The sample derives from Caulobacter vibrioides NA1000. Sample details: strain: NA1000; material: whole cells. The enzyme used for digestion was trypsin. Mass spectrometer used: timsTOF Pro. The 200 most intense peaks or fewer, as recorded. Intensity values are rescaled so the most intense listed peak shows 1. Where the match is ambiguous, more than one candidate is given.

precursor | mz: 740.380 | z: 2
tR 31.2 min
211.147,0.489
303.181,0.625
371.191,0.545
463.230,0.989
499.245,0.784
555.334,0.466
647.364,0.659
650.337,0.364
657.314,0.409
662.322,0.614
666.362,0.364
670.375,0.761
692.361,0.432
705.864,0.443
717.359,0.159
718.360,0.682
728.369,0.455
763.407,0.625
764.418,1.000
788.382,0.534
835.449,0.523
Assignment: AALDLAHAADVEGAR
Reliability: 0.65
Fragment matches: y9^2+ at 463.230 | y3 at 303.181 | b8 at 763.407 | b4 at 371.191 | y8 at 788.382 | b7 at 692.361 | y7 at 717.359